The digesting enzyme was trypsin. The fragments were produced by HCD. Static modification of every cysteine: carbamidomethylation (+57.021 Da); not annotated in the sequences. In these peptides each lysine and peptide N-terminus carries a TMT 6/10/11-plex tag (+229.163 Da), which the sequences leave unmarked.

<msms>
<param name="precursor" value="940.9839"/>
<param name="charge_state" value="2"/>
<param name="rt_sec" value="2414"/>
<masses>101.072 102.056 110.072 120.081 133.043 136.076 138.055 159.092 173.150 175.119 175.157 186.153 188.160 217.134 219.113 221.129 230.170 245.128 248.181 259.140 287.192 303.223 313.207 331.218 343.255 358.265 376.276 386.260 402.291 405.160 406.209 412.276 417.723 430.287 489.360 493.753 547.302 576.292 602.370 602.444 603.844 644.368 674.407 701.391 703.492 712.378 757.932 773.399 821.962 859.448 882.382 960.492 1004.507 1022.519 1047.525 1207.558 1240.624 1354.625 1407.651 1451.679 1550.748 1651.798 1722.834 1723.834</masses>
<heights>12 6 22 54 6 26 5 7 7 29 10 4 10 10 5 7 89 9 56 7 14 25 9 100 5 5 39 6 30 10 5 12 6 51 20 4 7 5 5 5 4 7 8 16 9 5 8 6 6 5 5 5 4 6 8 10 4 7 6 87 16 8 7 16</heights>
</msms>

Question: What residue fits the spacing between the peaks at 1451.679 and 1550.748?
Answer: The gap amounts to 99.069; the matching residue is valine (V) at residue mass 99.068.

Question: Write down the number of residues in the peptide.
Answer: Residues: 14.

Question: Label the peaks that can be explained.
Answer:
m/z 120.08: immonium F
m/z 133.04: immonium C(cam)
m/z 175.12: y1
m/z 217.13: int PF-CO
m/z 219.11: int FA
m/z 230.17: intact tag
m/z 245.13: int PF
m/z 259.14: y2-NH3
m/z 303.22: a1
m/z 331.22: b1
m/z 402.29: a2
m/z 405.16: int PFC
m/z 406.21: y3-NH3
m/z 412.28: b2-H2O
m/z 430.29: b2
m/z 674.41: b4
m/z 712.38: y6
m/z 859.45: y7
m/z 960.49: y8
m/z 1004.51: b7-H2O
m/z 1022.52: b7
m/z 1047.53: y9
m/z 1207.56: y10
m/z 1240.62: b9
m/z 1354.63: y11
m/z 1451.68: y12
m/z 1550.75: y13

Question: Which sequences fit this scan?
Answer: TVPFCSTFAAFFTR
Posterior probability: 99%

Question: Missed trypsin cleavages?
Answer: Zero missed sites.